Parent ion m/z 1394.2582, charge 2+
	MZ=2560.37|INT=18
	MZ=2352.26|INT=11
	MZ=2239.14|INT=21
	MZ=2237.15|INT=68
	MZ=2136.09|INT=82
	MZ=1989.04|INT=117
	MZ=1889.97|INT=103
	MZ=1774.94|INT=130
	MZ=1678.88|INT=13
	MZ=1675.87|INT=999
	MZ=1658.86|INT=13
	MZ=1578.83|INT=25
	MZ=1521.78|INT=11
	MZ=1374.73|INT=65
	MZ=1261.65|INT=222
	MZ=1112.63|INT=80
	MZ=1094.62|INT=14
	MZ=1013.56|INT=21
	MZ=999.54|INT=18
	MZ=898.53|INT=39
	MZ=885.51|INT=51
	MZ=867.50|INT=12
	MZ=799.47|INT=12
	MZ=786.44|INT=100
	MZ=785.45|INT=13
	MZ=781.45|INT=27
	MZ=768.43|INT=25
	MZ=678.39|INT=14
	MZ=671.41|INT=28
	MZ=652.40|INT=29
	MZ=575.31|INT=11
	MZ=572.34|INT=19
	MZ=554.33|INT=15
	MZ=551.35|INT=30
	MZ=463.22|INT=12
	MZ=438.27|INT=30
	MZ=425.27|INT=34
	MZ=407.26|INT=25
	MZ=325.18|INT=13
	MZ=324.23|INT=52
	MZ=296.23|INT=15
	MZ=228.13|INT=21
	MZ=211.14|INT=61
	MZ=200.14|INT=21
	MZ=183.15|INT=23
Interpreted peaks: 678.39 y6+, 1261.65 y12+, 1374.73 y13+ +L, 1521.78 y14+ +F, 1578.83 y15+ +G, 1675.87 y16+ +P, 1774.94 y17+ +V, 1889.97 y18+ +D, 1989.04 y19+ +V, 2136.09 y20+ +F, 2237.15 y21+ +T, 2560.37 y24+ +PLI, 228.13 b2+ +NI, 325.18 b3+ +P, 438.27 b4+ +L, 551.35 b5+ +I, 652.40 b6+ +T, 799.47 b7+ +F, 898.53 b8+ +V, 1013.56 b9+ +D, 1112.63 b10+ +V, 1658.86 y16-NH3+, 781.45 b7-H2O+, 1094.62 b10-H2O+, 200.14 a2+, 183.15 internal IP-CO, 211.14 internal IP, 324.23 internal IPL, 425.27 internal PLIT, 463.22 internal TFVD, 572.34 internal PLITF, 671.41 internal PLITFV
Match: NIPLITFVDVPGFLPGTAQEYGGIIR - near certain
Modified residues: none
Chemical formula: C131H203N31O36
Calculated monoisotopic mass: 2786.5007 Da
Precursor error: +0.4 ppm
Intensity explained: 88%
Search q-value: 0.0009
Source protein: Propionyl-CoA carboxylase beta chain, mitochondrial (PCCB, P05166)
Species: Homo sapiens

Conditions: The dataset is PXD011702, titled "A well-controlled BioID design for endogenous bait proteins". The sample was prepared from Homo sapiens. The study develops a BioID proximity-labelling design for endogenous p53 in which a T2A-BirA* module is knocked into the TP53 locus and a base editor converts T2A cleavage into a p53-BirA* fusion, giving isogenic control and bait populations. Endogenous-design samples are compared with forced overexpression of p53-BirA* and parental controls by label-free quantification after doxorubicin treatment, in biological triplicate. Recorded for this sample: strain: HCT116; material: cells; treatment: doxorubicin and biotin; dose: doxorubicin 1 µM; biotin 50 µM; time: 24 h; medium: McCoy's 5A with dialyzed FBS; extract: streptavidin enrichment of biotinylated proteins. Digest: trypsin. Analysis was carried out on Q Exactive. Note that fragments of known charge are reported as if singly charged.